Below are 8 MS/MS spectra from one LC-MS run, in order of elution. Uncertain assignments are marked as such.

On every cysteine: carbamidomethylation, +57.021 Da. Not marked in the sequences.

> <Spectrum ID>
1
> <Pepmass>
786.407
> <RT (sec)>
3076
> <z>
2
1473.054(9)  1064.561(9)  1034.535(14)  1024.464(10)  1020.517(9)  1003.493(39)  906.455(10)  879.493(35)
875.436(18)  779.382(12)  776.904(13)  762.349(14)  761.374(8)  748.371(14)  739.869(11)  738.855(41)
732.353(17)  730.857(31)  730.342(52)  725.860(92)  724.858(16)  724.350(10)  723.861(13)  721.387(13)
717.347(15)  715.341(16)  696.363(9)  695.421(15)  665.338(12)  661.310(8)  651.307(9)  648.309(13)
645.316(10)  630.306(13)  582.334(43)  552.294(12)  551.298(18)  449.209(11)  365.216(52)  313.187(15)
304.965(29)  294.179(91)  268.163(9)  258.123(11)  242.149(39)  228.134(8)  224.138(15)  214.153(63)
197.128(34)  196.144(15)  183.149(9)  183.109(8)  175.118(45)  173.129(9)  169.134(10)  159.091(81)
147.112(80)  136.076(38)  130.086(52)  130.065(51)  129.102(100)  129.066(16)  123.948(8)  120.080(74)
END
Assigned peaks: 147.112 = y1 +K; 294.179 = y2 +F; 365.216 = y3 +A; 551.298 = y4 +W; 1034.535 = y8; 242.149 = b2 +QL; 313.187 = b3 +A; 665.338 = b6 +SHQ; 779.382 = b7 +N; 1020.517 = b9 +IQ; 129.102 = y1-H2O; 130.086 = y1-NH3; 224.138 = b2-H2O; 648.309 = b6-NH3; 761.374 = b7-H2O; 762.349 = b7-NH3; 875.436 = b8-NH3; 1003.493 = b9-NH3; 630.306 = b11-H2O++; 214.153 = a2; 776.904 = parent-H2O++; 228.134 = internal NI; 258.123 = internal WA; 120.080 = imm(F); 159.091 = imm(W)
Suggested sequence: QLASHQNIQWAFK at M+1
Confidence in the match: firm, 99%
Mods: none
Bond coverage: 9 of 12
From protein: Ubiquitin carboxyl-terminal hydrolase 34 (Usp34, Q6ZQ93)
Species: Mus musculus
Measured neutral mass: 1570.799 Da (M+1 peak)
Order taken from the database: Q1-L2, S4-H5, I8-Q9

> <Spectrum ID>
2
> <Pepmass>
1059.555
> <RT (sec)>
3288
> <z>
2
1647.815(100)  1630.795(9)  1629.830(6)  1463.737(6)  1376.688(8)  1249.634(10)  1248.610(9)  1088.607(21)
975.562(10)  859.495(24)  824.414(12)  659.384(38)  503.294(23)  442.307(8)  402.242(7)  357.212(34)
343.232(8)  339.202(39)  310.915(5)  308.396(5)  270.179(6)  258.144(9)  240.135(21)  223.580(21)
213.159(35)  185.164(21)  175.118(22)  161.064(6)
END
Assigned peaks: 175.118 = y1 +R; 402.242 = y3 +QV; 503.294 = y4 +T; 659.384 = y6 +GV; 859.495 = y8 +SI; 1088.607 = y10 +TQ; 1376.688 = y12 +QC; 1463.737 = y13 +S; 1647.815 = y15 +PS; 824.414 = y15++; 213.159 = b2 +VL; 270.179 = b3 +G; 357.212 = b4 +S; 1629.830 = y15-H2O; 1630.795 = y15-NH3; 339.202 = b4-H2O; 185.164 = a2; 240.135 = internal LGS-H2O; 258.144 = internal LGS
Suggested sequence: VLGSLPSSQCTQSIGVTQVR at M+1
Confidence in the match: firm, 99%
Mods: only the fixed ones
Bond coverage: 12 of 19
From protein: Fanconi anemia group I protein homolog (Fanci, Q8K368)
Species: Mus musculus
Measured neutral mass: 2117.095 Da (M+1 peak)
Order taken from the database: V1-L2, P6-S7, Q9-C10, T11-Q12, S13-I14, G15-V16, Q18-V19

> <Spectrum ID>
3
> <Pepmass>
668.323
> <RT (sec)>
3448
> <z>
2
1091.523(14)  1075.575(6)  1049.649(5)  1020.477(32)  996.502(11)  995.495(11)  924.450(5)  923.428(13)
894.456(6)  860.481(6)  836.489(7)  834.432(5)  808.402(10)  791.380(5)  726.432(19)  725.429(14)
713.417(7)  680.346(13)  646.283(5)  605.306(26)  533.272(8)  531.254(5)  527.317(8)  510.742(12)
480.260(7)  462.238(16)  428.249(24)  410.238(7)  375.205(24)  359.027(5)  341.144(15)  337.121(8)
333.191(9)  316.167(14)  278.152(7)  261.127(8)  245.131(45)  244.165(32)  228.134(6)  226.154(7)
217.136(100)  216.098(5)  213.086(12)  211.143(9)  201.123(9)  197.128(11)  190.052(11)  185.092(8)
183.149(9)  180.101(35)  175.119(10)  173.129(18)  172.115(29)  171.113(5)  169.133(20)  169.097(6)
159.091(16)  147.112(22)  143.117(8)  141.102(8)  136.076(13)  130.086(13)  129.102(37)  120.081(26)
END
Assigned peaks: 147.112 = y1 +K; 278.152 = y2 +M; 375.205 = y3 +P; 462.238 = y4 +S; 533.272 = y5 +A; 680.346 = y6 +F; 808.402 = y7 +Q; 923.428 = y8 +D; 1020.477 = y9 +P; 510.742 = y9++; 1091.523 = y10 +A; 245.131 = b2 +ML; 316.167 = b3 +A; 129.102 = y1-H2O; 130.086 = y1-NH3; 261.127 = y2-NH3; 791.380 = y7-NH3; 217.136 = a2; 141.102 = internal AP-CO; 169.097 = internal AP; 185.092 = internal SP; 213.086 = internal PD; 341.144 = internal PDQ; 646.283 = internal PDQFAS; 120.081 = imm(F)
Suggested sequence: MLAPDQFASPMK
Confidence in the match: firm, 99%
Mods: none
Bond coverage: 10 of 11
From protein: Sister chromatid cohesion protein PDS5 homolog A (Pds5a, Q6A026)
Species: Mus musculus
Measured neutral mass: 1334.631 Da
Specificity: one end was not made by the enzyme
Order taken from the database: M1-L2

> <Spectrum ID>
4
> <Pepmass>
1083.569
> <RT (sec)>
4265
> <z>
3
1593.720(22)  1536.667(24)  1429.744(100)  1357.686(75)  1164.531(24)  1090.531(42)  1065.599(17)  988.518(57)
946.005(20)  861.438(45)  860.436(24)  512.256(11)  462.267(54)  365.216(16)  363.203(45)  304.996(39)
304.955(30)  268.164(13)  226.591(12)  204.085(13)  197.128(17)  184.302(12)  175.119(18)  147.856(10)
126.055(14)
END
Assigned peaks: 175.119 = y1 +R; 988.518 = y9; 1429.744 = y14; 946.005 = y19++; 1090.531 = b12; 1357.686 = b15 +PVA; 860.436 = b19++; 197.128 = internal VP; 268.164 = internal PVA; 363.203 = internal APPP; 365.216 = internal PVAP; 462.267 = internal PVAPP
Suggested sequence: KLSTTGSSDGGVPVAPPPAVPSSGLPASVMTNIR at M+1
Confidence in the match: tentative, 60%
Measured neutral mass: 3247.685 Da (M+1 peak)

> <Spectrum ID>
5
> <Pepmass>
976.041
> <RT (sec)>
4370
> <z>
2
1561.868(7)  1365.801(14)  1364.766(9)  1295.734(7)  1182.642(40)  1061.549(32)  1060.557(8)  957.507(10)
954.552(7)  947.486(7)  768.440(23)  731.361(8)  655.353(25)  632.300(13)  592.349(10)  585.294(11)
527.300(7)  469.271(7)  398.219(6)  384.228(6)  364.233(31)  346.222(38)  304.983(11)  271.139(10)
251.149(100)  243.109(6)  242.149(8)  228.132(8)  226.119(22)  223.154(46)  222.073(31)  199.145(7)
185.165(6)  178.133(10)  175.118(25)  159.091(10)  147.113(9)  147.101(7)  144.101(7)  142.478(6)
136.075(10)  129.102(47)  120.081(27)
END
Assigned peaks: 147.113 = y1 +K; 632.300 = y5; 731.361 = y6 +V; 1182.642 = y10; 1295.734 = y11 +I; 251.149 = b2 +HL; 364.233 = b3 +I; 527.300 = b4 +Y; 655.353 = b5 +Q; 768.440 = b6 +I; 129.102 = y1-H2O; 346.222 = b3-H2O; 223.154 = a2; 226.119 = internal PQ; 242.149 = internal QI; 243.109 = internal NQ; 136.075 = imm(Y)
Suggested sequence: HLIYQIPQLLVNQENK at M+1
Confidence in the match: firm, 99%
Mods: none
Bond coverage: 8 of 15
From protein: Midasin (Mdn1, A2ANY6)
Species: Mus musculus
Measured neutral mass: 1950.067 Da (M+1 peak)
Order taken from the database: H1-L2, P7-L10, N12-N15

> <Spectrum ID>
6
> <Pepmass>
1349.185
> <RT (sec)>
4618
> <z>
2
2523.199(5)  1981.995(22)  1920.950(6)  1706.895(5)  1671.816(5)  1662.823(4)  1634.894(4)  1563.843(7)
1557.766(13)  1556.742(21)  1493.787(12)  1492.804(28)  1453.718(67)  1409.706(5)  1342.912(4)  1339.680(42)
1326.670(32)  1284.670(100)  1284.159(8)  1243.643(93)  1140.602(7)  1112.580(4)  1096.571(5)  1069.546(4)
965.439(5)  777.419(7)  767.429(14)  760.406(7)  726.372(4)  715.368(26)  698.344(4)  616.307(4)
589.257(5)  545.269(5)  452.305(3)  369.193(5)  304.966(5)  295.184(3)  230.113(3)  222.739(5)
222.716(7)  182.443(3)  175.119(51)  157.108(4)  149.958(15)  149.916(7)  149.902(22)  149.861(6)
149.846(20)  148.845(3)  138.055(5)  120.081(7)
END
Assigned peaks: 175.119 = y1 +R; 777.419 = y7; 1096.571 = y10 +ATF; 1243.643 = y11 +F; 1981.995 = y19; 1069.546 = y20++ +R; 1284.159 = y24++; 715.368 = b6; 1140.602 = b11; 1453.718 = b14 +PTD; 1671.816 = b16 +FA; 157.108 = y1-H2O; 698.344 = b6-NH3; 1339.680 = parent-H2O++; 230.113 = internal TQ; 120.081 = imm(F); 1284.670 = y24++ M+1
Suggested sequence: ETVTQRPGATVPTDFATFPSSAFLR at M+1
Confidence in the match: good, 90%
Mods: none
Bond coverage: 9 of 24
From protein: Dynactin subunit 1 (Dctn1, O08788)
Species: Mus musculus
Measured neutral mass: 2696.355 Da (M+1 peak)
Order taken from the database: T2-Q5, P7-V11, P12-D14, T17-F18, P19-L24

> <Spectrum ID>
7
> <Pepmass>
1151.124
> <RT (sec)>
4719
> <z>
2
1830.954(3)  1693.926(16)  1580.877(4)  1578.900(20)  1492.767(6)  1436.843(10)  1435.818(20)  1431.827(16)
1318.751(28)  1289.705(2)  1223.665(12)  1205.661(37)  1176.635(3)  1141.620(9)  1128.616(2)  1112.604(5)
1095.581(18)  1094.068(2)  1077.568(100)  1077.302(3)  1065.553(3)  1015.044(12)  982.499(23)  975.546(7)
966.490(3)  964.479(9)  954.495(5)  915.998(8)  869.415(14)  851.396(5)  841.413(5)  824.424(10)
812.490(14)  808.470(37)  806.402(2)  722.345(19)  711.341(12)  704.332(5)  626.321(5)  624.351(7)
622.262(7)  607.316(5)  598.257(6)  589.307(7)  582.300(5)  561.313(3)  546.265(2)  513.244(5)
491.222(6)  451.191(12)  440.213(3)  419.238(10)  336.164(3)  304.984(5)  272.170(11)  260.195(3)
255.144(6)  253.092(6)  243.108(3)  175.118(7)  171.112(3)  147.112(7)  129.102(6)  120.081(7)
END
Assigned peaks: 175.118 = y1 +R; 272.170 = y2 +P; 419.238 = y3 +F; 582.300 = y4 +Y; 808.470 = y6 +LL; 1077.568 = y9 +PGD; 1205.661 = y10 +K; 1318.751 = y11 +L; 1431.827 = y12 +L; 1578.900 = y13 +F; 1693.926 = y14 +D; 1830.954 = y15 +H; 915.998 = y15++; 1065.553 = y18++ +TPT; 1094.068 = y19++ +G; 171.112 = b2 +IG; 607.316 = b6; 722.345 = b7 +D; 869.415 = b8 +F; 982.499 = b9 +L; 1095.581 = b10 +L; 1223.665 = b11 +K; 1492.767 = b14 +PGD; 1015.044 = b18++; 255.144 = y2-NH3; 589.307 = b6-H2O; 704.332 = b7-H2O; 851.396 = b8-H2O; 964.479 = b9-H2O; 841.413 = a8; 954.495 = a9; 1141.620 = parent-H2O++; 253.092 = internal HD; 336.164 = internal PTH; 451.191 = internal PTHD; 513.244 = internal HDFL; 598.257 = internal PTHDF; 711.341 = internal PTHDFL; 120.081 = imm(F)
Suggested sequence: IGTPTHDFLLKPGDLLYFPR at M+1
Confidence in the match: firm, 99%
Mods: none
Bond coverage: 14 of 19
From protein: Ribosomal oxygenase 2 (Riox2, Q8CD15)
Species: Mus musculus
Measured neutral mass: 2300.233 Da (M+1 peak)
Order taken from the database: T3-T5, P12-D14

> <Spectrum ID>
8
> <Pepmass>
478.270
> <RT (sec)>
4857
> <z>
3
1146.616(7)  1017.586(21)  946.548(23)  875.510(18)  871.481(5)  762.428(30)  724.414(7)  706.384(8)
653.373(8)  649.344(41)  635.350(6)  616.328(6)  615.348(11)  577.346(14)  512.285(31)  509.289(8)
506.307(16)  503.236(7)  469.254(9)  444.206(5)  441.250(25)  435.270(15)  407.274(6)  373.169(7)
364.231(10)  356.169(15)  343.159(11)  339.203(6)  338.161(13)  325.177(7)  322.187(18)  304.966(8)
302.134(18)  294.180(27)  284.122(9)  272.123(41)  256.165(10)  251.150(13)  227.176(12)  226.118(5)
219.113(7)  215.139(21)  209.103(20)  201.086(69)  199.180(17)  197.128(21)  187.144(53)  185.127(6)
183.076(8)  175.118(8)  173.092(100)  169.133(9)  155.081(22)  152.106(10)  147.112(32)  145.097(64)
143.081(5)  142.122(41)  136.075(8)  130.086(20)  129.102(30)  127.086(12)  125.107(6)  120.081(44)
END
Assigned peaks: 147.112 = y1 +K; 294.180 = y2 +F; 441.250 = y3 +F; 512.285 = y4 +A; 649.344 = y5 +H; 325.177 = y5++; 762.428 = y6 +L; 875.510 = y7 +L; 946.548 = y8 +A; 1017.586 = y9 +A; 1146.616 = y10 +E; 215.139 = b2 +IT; 129.102 = y1-H2O; 130.086 = y1-NH3; 197.128 = b2-H2O; 187.144 = a2; 256.165 = internal AAL; 272.123 = internal AEA; 284.122 = internal TAE-H2O; 302.134 = internal TAE; 322.187 = internal LHA; 343.159 = internal AEAA; 356.169 = internal HAF; 364.231 = internal LLH; 373.169 = internal TAEA; 435.270 = internal ALLH; 469.254 = internal LHAF; 503.236 = internal HAFF; 120.081 = imm(F)
Suggested sequence: ITAEAALLHAFFK at M+1
Confidence in the match: firm, 99%
Mods: none
Bond coverage: 11 of 12
From protein: Cell division cycle 7-related protein kinase (Cdc7, Q9Z0H0)
Species: Mus musculus
Measured neutral mass: 1431.788 Da (M+1 peak)
Order taken from the database: I1-T2

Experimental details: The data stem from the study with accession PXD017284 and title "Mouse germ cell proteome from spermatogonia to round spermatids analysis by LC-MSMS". Sampled organism(s): Mus musculus. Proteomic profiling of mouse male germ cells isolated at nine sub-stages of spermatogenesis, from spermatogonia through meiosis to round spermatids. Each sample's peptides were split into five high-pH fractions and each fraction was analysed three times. The sample: material: male germ cells; fraction: fraction 5. The protein sample was treated with trypsin for digestion. The measurements used Q Exactive HF as the mass spectrometer and HCD for fragmentation.